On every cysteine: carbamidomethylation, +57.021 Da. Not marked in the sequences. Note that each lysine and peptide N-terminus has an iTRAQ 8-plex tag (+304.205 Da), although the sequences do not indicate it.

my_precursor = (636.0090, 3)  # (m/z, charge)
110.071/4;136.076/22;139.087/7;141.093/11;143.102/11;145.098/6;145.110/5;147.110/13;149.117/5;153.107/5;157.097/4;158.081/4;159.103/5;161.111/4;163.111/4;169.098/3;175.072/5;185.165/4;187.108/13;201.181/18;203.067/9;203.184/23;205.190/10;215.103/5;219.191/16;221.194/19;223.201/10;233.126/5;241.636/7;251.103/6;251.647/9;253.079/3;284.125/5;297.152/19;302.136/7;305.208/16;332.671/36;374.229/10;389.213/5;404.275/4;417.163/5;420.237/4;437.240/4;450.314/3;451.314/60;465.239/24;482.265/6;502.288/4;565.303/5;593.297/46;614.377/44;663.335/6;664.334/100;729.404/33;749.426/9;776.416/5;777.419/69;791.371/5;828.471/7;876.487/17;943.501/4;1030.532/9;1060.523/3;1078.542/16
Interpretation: CQALVSDVDYK [confident, 99%]
Formula: C69[13C]14H136N20[15N]2O26S; Calculated mass: 1905.0127 Da; Precursor mass error: -4.0 ppm; Bonds covered: 10 of 10; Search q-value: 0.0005; Measured neutral mass: 1905.005 Da
Identified fragments:
- b3, 664.334
- b4, 777.419
- y1, 451.314
- b2, 593.297
- y2, 614.377
- y3, 729.404
- b1, 465.239
- immonium Y, 136.076
- b5, 876.487
- b7, 1078.542
- internal-VS, 187.108
- a4, 749.426
- y6, 1030.532
- internal-SD, 203.067
- y4, 828.471
- y7^2, 565.303
- internal-DV, 215.103
- internal-SD-CO, 175.072
- y5, 943.501
- internal-VS-H2O, 169.098
- b7-H2O, 1060.523

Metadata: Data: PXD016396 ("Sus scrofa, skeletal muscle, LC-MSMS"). The material is from Sus scrofa domesticus. Sample details: run type: fraction series; strain: Duroc x Landrace x Large White crossbred; material: longissimus dorsi skeletal muscle; multiplexed diets: control (1.31% lysine), lysine deficiency (0.83% lysine), lysine rescue, pooled reference; fraction: 10. Proteolysis: trypsin. Mass spectrometer: Orbitrap Fusion. Fragmentation method: HCD.